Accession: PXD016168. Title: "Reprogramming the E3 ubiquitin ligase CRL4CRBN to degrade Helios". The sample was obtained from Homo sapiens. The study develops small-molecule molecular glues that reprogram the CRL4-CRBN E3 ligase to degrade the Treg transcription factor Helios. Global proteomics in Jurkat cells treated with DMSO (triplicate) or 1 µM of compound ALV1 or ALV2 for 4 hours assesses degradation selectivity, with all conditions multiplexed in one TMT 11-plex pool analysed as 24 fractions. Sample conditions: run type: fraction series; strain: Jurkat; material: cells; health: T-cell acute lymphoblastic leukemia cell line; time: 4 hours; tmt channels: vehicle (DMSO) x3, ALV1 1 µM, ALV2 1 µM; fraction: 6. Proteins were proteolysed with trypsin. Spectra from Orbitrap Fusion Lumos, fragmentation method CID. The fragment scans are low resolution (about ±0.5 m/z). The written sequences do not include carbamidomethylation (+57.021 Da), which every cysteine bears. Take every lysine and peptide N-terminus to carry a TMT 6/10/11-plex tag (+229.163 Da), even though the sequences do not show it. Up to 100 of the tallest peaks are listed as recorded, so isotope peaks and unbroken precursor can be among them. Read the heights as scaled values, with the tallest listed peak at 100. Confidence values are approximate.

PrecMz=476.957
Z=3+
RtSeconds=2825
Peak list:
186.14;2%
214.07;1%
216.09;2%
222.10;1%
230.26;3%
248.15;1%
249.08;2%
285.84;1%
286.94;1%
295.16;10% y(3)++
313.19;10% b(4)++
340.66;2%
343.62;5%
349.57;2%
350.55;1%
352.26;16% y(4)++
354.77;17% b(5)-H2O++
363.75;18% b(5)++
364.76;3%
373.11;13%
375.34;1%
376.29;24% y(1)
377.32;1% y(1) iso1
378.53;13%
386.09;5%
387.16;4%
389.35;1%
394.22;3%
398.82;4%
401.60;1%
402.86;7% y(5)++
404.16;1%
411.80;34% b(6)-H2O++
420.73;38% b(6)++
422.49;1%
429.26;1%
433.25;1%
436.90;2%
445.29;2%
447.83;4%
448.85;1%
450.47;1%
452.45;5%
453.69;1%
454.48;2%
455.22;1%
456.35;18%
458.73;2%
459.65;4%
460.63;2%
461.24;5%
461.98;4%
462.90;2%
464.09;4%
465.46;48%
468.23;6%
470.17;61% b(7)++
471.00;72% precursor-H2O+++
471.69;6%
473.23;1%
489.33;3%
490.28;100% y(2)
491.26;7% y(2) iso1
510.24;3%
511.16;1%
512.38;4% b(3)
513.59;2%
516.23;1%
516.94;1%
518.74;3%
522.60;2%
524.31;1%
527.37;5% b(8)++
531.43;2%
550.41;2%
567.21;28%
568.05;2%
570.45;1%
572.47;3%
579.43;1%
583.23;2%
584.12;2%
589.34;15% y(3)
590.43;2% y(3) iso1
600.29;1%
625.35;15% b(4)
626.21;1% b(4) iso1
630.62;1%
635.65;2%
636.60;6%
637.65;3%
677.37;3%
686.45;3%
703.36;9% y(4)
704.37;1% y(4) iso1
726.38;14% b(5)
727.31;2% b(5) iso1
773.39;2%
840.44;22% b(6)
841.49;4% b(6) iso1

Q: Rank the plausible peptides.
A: APNLTNVNK (0.99)

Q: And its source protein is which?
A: DNA ligase 4 (LIG4, P49917), residues 646 to 654.

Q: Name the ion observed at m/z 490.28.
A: The m/z 490.28 peak is y(2), meaning the last 2 residues (NK), charge 1+.

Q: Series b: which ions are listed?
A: b3, b4, b5, b6, b7 and b8.